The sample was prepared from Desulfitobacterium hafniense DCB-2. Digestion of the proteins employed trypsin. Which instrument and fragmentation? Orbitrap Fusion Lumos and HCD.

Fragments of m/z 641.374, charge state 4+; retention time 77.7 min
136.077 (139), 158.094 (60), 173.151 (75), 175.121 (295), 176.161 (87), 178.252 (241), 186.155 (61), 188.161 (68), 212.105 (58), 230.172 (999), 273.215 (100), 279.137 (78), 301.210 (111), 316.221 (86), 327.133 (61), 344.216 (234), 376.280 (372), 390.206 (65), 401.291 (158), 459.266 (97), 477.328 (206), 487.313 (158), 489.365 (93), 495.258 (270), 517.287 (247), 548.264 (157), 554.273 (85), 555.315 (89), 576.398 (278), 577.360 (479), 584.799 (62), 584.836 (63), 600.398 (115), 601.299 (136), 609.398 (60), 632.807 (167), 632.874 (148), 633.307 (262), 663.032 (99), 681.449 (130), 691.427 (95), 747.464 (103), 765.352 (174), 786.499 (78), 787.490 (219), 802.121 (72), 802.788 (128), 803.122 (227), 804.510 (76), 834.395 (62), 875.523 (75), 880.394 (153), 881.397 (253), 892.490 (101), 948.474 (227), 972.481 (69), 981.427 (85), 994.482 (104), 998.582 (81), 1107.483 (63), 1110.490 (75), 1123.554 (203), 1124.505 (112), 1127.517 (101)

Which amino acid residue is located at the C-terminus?
Lysine, K.

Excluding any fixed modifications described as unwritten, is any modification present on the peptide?
Yes, report a TMT 6/10/11-plex tag on the N-terminus, a TMT 6/10/11-plex tag on K11 and a TMT 6/10/11-plex tag on K16.

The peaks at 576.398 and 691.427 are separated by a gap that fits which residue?
The distance between the peaks is 115.029, which fits the residue mass of aspartate (D), 115.027.

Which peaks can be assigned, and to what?
y1 +K[TMT6plex] 376.280; y2 +I 489.365; y3 +S 576.398; y4 +D 691.427; y5 +L 804.510; y8 2+ +SIK[TMT6plex] 681.449; y10 2+ +PD 787.490; b1 +[TMT6plex]-N 344.216; b3 +PN 555.315; b6 2+ +YRD 495.258; b8 2+ +PD 601.299; b13 3+ 663.032; y5-H2O 786.499; b6-NH3 972.481; a1 316.221; imm Y 136.077; cleaved tag 230.172

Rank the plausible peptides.
[TMT6plex]-NPNYRDPDSIK[TMT6plex]LDSIK[TMT6plex] [0.99]

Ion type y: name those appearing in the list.
y1, y2, y3, y4, y5, y8 and y10.

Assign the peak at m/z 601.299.
The peak at m/z 601.299 belongs to b8 2+, i.e. the first 8 residues (NPNYRDPD), charge 2+.

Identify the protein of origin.
Extracellular solute-binding protein family 5 (Dhaf_3016, B8FZX8), residues 231 to 246.

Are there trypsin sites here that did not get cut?
2 (after R5 and K11).